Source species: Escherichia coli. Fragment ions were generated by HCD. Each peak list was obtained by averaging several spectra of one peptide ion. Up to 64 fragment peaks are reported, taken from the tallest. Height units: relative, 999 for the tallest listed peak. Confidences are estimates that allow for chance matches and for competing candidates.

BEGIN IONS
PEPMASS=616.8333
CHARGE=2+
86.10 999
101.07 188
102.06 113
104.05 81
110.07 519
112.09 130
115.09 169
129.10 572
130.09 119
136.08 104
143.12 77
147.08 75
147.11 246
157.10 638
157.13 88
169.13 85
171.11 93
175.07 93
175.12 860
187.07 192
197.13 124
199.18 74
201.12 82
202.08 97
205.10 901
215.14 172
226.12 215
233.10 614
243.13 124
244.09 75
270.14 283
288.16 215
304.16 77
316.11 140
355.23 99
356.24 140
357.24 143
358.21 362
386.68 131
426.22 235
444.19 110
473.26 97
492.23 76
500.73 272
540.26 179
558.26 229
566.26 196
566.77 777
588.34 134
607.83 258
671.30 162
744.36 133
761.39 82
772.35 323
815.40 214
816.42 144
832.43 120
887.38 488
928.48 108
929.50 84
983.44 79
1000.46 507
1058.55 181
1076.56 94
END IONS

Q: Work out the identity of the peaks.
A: 86.10 (imm L/I) | 102.06 (imm E) | 112.09 (imm R-NH3) | 147.08 (a2+) | 175.07 (b2+) | 175.12 (y1+) | 270.14 (b3-H2O+) | 288.16 (b3+) | 473.26 (y8++) | 607.83 (precursor-H2O++) | 744.36 (y6-NH3+) | 761.39 (y6+) | 815.40 (y7-NH3+) | 816.42 (y7-NH3+ M+1) | 832.43 (y7+) | 928.48 (y8-NH3+) | 929.50 (y8-NH3+ M+1) | 1058.55 (b10+)

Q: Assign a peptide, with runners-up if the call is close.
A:
1. SSILAAEETRR - 0.99

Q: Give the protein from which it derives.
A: Uncharacterized protein YedJ (yedJ, P46144), residues 73 to 83.